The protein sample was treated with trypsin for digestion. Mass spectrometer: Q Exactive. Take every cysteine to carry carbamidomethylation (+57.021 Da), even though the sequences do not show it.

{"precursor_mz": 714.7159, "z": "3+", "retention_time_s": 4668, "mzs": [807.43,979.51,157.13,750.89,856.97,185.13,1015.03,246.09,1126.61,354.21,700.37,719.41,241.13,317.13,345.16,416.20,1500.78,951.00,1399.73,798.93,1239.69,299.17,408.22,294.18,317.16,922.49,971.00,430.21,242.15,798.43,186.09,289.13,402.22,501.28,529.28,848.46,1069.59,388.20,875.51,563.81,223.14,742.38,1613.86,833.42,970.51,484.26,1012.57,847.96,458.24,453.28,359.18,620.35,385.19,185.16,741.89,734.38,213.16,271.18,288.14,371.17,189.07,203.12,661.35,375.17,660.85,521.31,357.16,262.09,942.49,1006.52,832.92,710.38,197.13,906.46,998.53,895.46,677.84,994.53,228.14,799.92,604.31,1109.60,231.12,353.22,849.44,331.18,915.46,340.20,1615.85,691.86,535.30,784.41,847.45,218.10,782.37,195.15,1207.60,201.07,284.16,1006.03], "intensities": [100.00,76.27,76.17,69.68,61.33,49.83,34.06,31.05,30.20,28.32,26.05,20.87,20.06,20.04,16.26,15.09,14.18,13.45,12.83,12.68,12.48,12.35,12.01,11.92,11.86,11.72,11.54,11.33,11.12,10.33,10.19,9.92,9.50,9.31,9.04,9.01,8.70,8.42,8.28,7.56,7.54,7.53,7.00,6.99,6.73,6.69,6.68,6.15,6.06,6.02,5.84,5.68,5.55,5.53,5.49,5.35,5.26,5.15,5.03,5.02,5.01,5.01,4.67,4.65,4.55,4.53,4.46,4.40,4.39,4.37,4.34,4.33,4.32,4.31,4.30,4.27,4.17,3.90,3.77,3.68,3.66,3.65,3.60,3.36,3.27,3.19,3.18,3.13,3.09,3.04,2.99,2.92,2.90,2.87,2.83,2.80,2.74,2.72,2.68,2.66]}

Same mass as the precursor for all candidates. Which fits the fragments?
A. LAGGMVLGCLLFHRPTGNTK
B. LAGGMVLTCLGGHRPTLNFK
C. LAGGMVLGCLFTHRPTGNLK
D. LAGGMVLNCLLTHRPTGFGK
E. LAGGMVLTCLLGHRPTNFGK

LAGGMVLTCLGGHRPTLNFK, candidate B.

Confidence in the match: almost certain
Assignments: a2 157.13; b2 185.13; int(VL-CO) 185.16; int(AGG) 186.09; int(GM) 189.07; int(MV-CO) 203.12; int(VL) 213.16; int(LN) 228.14; int(MV) 231.12; b3 242.15; int(GGM) 246.09; int(TC) 262.09; a4 271.18; int(GMV) 288.14; y2 294.18; b4 299.17; int(AGGM) 317.13; int(GGMV) 345.16; int(LTC-H2O) 357.16; int(LTC) 375.17; y3 408.22; a6 501.28; y4 521.31; b6 529.28; y9++ 535.30; y10++ 563.81; y11++ 620.35; y12-NH3++ 691.86; y12++ 700.37; y6 719.41; y13-H2O++ 741.89; y13-NH3++ 742.38; y13++ 750.89; y14-H2O++ 798.43; y14-NH3++ 798.93; y14++ 807.43; y15-H2O++ 847.96; y15-NH3++ 848.46; y15++ 856.97; y7 875.51; y16++ 922.49; y17-NH3++ 942.49; y17++ 951.00; y18-H2O++ 970.51; y18-NH3++ 971.00; y18++ 979.51; b19++ 998.53; y19-H2O++ 1006.03; y19-NH3++ 1006.52; y8 1012.57; y19++ 1015.03; y9 1069.59; y10 1126.61; y11 1239.69; y12 1399.73; y13 1500.78; y14 1613.86